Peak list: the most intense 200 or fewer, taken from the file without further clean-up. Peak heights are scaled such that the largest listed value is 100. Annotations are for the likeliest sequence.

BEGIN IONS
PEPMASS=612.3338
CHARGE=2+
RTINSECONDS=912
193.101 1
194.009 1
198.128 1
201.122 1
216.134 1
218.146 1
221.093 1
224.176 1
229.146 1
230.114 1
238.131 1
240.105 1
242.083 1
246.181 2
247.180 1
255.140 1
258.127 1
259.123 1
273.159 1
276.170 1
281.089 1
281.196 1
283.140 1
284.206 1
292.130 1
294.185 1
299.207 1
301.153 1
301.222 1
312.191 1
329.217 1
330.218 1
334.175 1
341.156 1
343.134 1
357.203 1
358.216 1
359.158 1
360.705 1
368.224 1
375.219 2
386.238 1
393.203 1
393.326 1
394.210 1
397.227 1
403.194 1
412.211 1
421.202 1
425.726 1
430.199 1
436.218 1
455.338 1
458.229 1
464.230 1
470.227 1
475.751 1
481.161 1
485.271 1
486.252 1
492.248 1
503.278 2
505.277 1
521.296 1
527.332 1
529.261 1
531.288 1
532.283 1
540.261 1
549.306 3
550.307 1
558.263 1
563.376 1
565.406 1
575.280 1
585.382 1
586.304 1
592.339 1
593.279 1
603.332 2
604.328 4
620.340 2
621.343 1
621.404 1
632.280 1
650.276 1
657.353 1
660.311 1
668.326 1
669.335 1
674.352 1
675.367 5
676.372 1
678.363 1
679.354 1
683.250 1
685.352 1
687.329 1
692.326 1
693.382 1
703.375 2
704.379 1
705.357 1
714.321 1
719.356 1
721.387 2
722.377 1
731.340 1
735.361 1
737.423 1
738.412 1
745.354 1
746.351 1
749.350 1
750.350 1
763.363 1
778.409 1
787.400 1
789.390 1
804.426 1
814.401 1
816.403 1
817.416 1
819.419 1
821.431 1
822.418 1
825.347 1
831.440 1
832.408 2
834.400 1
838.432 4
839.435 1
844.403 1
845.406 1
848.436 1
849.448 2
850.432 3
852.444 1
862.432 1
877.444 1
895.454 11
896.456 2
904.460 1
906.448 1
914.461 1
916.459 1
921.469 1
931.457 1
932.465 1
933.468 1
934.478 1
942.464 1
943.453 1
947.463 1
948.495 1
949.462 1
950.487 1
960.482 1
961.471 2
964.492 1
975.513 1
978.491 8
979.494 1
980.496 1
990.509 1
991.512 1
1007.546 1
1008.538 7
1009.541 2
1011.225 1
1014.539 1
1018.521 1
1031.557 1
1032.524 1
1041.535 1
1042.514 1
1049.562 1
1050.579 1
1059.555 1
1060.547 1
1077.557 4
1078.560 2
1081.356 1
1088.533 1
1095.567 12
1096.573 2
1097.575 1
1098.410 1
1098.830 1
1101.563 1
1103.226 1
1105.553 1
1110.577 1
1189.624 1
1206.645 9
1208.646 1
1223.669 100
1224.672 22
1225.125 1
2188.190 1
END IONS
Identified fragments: b2 (216.134), y2 (246.181), internal ATQ-H2O (283.140), internal GYA (292.130), internal ATQ (301.153), a3 (301.222), b3-NH3 (312.191), b3 (329.217), b3 isotope (330.218), internal LGY (334.175), internal TQE (359.158), b4-H2O (368.224), y3 (375.219), b4 (386.238), y4-H2O (485.271), y4-NH3 (486.252), y4 (503.278), b5-H2O (531.288), b5-NH3 (532.283), b5 (549.306), b5 isotope (550.307), precursor-H2O++ (603.332), y5 (604.328), b6 (620.340), b6 isotope (621.343), y6-H2O (657.353), y6 (675.367), y6 isotope (676.372), b7-H2O (703.375), b7-H2O isotope (704.379), b7 (721.387), b8-H2O (831.440), b8-NH3 (832.408), y7 (838.432), y7 isotope (839.435), b8 (849.448), y8-H2O (877.444), y8 (895.454), y8 isotope (896.456), b9-H2O (960.482), b9-NH3 (961.471), b9 (978.491), b9 isotope (979.494), b9 2nd isotope (980.496), y9 (1008.538), y9 isotope (1009.541), a10 (1049.562), b10-H2O (1059.555), b10 (1077.557), b10 isotope (1078.560), y10 (1095.567), y10 isotope (1096.573), y10 2nd isotope (1097.575), precursor (1223.669), precursor isotope (1224.672)
Matches:
1. KSLGYATQEVK (0.99)
Theoretical neutral mass: 1222.6558 Da
Precursor mass error: -2.2 ppm
Intensity explained: 79%
Backbone bonds with an ion: 10 of 10
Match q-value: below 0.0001
Measured neutral mass: 1222.653 Da
Order not shown by the fragments: none

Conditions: The sample was sourced from Flavobacterium johnsoniae. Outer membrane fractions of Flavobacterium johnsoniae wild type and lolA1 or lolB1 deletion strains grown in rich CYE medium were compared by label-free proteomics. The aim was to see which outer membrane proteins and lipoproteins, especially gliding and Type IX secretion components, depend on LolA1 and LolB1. The sample was digested using trypsin. Instrument for these spectra: timsTOF Pro.